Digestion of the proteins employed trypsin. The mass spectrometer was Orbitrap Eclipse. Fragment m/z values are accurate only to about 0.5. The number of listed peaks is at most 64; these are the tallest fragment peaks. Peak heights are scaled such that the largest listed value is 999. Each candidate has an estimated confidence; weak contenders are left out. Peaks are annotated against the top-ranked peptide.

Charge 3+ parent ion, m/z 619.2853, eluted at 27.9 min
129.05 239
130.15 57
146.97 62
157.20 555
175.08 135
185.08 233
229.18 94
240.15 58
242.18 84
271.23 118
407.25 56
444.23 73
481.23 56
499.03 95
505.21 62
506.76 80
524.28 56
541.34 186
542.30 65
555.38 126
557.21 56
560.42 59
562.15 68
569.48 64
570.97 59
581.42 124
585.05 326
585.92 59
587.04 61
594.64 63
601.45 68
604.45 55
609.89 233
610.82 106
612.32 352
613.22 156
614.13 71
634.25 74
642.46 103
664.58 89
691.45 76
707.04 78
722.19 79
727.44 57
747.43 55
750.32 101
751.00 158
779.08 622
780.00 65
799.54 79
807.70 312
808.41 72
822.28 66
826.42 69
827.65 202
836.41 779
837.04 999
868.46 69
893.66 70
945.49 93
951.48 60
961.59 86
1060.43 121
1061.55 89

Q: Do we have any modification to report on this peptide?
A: The answer is no.

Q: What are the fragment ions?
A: 175.08 = y1+ | 541.34 = y5+ | 271.23 = y5++ | 612.32 = y6+ | 727.44 = y7+ | 826.42 = y8+ | 585.05 = y11++ | 642.46 = y12++ | 750.32 = y14++ | 779.08 = y15++ | 836.41 = y16++ | 185.08 = b2+ | 524.28 = y5-NH3+ | 808.41 = y8-H2O+ | 555.38 = b6-H2O+ | 157.20 = a2+ | 542.30 = y5+ M+1 | 613.22 = y6+ M+1

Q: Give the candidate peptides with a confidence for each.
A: ALDGSEDARDVDAPPGDR
Conf.: 99%

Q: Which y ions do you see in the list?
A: y1, y5, y6, y7, y8, y11, y12, y14, y15 and y16.